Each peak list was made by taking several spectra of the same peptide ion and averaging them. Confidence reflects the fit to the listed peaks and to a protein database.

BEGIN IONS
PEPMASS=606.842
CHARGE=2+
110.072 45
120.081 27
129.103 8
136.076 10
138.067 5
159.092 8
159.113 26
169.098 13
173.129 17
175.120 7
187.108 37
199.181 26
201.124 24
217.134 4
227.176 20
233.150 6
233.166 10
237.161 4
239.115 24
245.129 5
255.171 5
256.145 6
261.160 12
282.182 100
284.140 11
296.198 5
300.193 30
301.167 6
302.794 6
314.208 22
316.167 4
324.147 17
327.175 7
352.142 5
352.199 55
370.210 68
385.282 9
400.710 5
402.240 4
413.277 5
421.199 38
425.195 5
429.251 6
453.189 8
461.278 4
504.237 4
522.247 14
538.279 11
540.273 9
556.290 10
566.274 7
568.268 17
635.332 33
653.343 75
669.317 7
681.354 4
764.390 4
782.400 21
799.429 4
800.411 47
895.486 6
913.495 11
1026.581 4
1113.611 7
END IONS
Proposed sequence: VSLLFPWHTL
Match confidence: high, 99%
Modified residues: none; Formula: C61H89N13O13
Identified fragments: 233.150: y2 +TL, 370.210: y3 +H, 556.290: y4 +W, 653.343: y5 +P, 327.175: y5^2, 800.411: y6 +F, 400.710: y6^2, 913.495: y7 +L, 1026.581: y8 +L, 1113.611: y9 +S, 187.108: b2 +VS, 300.193: b3 +L, 413.277: b4 +L, 352.199: y3-18, 538.279: y4-18, 635.332: y5-18, 782.400: y6-18, 895.486: y7-18, 169.098: b2-18, 282.182: b3-18, 159.113: a2, 385.282: a4, 173.129: int. SL-28, 199.181: int. LL-28, 201.124: int. SL, 217.134: int. FP-28, 227.176: int. LL, 233.166: int. LF-28, 239.115: int. HT, 245.129: int. FP, 256.145: int. PW-28, 261.160: int. LF, 284.140: int. PW, 296.198: int. SLL-18, 314.208: int. SLL, 324.147: int. WH, 421.199: int. PWH, 425.195: int. WHT, 461.278: int. SLLF, 522.247: int. PWHT, 568.268: int. FPWH, 110.072: imm. H, 120.081: imm. F, 159.092: imm. W

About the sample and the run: The material is from Escherichia coli. Ions fragmented via HCD.